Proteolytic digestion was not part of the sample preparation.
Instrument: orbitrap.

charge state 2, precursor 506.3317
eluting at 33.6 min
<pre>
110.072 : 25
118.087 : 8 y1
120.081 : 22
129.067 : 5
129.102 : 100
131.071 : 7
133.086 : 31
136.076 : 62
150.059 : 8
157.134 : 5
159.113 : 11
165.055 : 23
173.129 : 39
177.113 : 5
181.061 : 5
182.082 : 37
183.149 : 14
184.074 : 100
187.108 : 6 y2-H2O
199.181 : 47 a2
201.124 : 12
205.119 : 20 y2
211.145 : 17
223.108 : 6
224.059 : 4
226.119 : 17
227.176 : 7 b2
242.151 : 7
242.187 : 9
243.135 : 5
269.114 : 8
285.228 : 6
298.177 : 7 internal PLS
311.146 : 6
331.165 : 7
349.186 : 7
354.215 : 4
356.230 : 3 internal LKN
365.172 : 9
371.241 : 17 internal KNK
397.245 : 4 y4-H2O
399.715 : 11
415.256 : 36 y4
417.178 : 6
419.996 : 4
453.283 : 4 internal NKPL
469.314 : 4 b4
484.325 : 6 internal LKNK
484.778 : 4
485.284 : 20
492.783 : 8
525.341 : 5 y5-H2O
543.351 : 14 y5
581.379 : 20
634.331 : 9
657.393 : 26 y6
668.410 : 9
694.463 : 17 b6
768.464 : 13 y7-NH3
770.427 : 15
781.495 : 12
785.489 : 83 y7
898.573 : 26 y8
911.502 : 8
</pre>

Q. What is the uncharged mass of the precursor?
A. First m/z − 1.00728, then × 2: 1010.649 Da.

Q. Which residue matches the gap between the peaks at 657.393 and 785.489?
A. Delta = 128.096; match: lysine (K) (residue mass 128.095).

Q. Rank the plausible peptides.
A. ILKNKPLSV
Posterior probability: 99%

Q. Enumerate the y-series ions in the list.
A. y1, y2, y4, y5, y6, y7 and y8.

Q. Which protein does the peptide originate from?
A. Integrin beta-6 (ITGB6, P18564), residues 84 to 92.